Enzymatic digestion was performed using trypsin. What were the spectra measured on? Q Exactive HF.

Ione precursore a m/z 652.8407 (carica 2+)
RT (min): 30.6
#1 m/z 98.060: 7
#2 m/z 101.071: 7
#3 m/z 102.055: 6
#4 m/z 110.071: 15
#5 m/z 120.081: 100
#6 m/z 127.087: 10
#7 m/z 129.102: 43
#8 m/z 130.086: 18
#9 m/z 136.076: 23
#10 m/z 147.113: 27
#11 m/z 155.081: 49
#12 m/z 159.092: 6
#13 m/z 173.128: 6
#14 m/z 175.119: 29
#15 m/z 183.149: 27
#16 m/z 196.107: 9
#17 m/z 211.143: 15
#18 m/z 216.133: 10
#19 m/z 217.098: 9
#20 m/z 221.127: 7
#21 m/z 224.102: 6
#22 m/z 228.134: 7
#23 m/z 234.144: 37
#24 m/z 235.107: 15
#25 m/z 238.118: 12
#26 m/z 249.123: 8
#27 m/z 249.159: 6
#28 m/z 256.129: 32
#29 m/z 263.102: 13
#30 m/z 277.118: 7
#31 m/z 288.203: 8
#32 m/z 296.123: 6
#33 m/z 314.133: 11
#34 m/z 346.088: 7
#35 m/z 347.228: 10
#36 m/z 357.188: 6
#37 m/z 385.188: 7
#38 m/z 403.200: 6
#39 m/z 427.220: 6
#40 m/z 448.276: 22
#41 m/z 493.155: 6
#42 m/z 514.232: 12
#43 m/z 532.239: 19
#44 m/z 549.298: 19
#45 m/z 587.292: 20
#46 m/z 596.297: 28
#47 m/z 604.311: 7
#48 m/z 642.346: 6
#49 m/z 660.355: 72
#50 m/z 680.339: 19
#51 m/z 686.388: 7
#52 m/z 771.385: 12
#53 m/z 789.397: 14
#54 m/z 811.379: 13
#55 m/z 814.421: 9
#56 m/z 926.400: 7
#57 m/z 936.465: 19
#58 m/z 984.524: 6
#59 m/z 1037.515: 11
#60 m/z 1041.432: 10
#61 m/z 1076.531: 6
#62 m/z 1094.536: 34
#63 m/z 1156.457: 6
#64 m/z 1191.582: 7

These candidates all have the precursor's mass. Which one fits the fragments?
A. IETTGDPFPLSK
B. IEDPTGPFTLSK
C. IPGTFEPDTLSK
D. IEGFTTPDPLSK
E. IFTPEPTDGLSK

Choice C, IPGTFEPDTLSK.

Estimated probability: 99%
Fragment annotation: 147.113 [y1]; 234.144 [y2]; 347.228 [y3]; 448.276 [y4]; 660.355 [y6]; 789.397 [y7]; 936.465 [y8]; 1037.515 [y9]; 1094.536 [y10]; 1191.582 [y11]; 596.297 [y11(2+)]; 211.143 [b2]; 129.102 [y1-H2O]; 130.086 [y1-NH3]; 216.133 [y2-H2O]; 642.346 [y6-H2O]; 771.385 [y7-H2O]; 1076.531 [y10-H2O]; 587.292 [y11-H2O(2+)]; 183.149 [a2]; 127.087 [int(PG-CO)]; 155.081 [int(PG)]; 221.127 [int(TF-CO)]; 238.118 [int(PGT-H2O)]; 249.123 [int(TF)]; 256.129 [int(PGT)]; 277.118 [int(FE)]; 296.123 [int(PDT-H2O)]; 314.133 [int(PDT)]; 403.200 [int(PGTF)]; 427.220 [int(PDTL)]; 532.239 [int(PGTFE)]; 102.055 [Imm-E]; 120.081 [Imm-F]